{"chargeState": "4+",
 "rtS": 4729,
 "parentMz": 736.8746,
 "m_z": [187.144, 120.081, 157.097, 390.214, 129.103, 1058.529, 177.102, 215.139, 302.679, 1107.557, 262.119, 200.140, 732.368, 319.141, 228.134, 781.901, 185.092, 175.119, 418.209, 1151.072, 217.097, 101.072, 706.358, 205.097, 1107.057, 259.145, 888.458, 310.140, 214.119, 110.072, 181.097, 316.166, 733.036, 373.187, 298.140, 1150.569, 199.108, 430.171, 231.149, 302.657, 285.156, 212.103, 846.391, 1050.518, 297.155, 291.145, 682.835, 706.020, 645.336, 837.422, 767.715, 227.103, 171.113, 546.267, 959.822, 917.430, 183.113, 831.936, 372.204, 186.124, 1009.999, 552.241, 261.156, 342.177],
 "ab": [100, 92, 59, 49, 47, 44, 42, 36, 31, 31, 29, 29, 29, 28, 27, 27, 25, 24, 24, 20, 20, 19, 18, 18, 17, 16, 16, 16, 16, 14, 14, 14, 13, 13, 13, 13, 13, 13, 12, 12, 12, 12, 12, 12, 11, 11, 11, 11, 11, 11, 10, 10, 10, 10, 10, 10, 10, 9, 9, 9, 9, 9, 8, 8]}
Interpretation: GFGGVQVSPPNENVVVHNPSRPWWER
Confidence in the match: 99%
Modifications: none | Chemical formula: C133H194N40O37 | Precursor error: +5.6 ppm | Bond coverage: 13 of 25 | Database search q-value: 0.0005 | Order taken from the database: G1-F2, N11-E12, N13-V14, H17-E25
Interpreted peaks: {"imm(Q)": 101.072, "imm(H)": 110.072, "imm(F)": 120.081, "y1": 175.119, "a2": 177.102, "b2": 205.097, "internal GGV": 214.119, "b3": 262.119, "internal GVQ": 285.156, "a4": 291.145, "b4": 319.141, "internal GGVQ": 342.177, "a5": 390.214, "b5": 418.209, "b6": 546.267, "internal PPNEN": 552.241, "b7": 645.336, "y10^2": 682.835, "y17^3": 706.020, "y17^3 13C": 706.358, "b8": 732.368, "y12^2": 781.901, "y14^2": 888.458, "y16^2": 1009.999, "y17^2": 1058.529, "y18^2": 1107.057, "y18^2 13C": 1107.557, "y19^2": 1150.569, "y19^2 13C": 1151.072}

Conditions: Methodological study of metaproteomics on mouse faeces, assessing sample preparation (with or without low speed centrifugation to remove debris) and data analysis strategies such as metagenome-derived versus single-organism databases and one- versus two-step searches. Metaproteome results are compared with metagenome taxonomy and function. Recorded for this sample: organism: mouse gut metagenome; material: faeces. Enzyme used for proteolysis: trypsin. The instrument in this experiment was Q Exactive HF; ions were fragmented by HCD.